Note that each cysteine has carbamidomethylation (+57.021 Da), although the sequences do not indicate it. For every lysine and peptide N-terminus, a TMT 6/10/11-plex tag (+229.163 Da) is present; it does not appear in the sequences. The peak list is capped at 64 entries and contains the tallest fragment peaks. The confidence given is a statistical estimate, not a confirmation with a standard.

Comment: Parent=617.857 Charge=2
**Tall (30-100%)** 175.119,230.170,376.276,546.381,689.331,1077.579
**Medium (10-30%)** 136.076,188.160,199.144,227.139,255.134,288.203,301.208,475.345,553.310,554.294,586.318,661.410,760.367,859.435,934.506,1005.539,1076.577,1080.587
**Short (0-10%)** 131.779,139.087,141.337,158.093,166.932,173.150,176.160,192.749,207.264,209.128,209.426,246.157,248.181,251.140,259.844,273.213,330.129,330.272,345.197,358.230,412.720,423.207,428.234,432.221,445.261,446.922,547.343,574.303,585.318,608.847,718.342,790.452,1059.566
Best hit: GSAEDAVK
Estimated confidence: near certain
Alternative assignments: none
Modifications: only the fixed ones; Formula: C47[13C]8H93N11[15N]2O18; Calculated mass: 1233.6971 Da; Bond coverage: 5 of 7; From protein: Small G protein signaling modulator 2 (Sgsm2, Q80U12); Protein's organism: Mus musculus; Measured neutral mass: 1233.699 Da; Order not fixed by the main ion series: G1-A3
Fragment annotation: 230.170: tag ion | 689.331: b5 | 376.276: y1 | 546.381: y3 | 760.367: b6 | 859.435: b7 | 475.345: y2 | 661.410: y4 | 574.303: b4 | 608.847: prec-H2O++ | 445.261: b3 | 790.452: y5

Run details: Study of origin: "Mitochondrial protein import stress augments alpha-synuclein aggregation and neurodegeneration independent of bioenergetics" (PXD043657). Organism of origin: Mus musculus. The sample: material: spinal cord, Triton X-100 insoluble fraction; extract: 0.5% Triton X-100 insoluble fraction. Protein digestion was performed with trypsin. Tandem mass spectra were obtained on Orbitrap Fusion Lumos.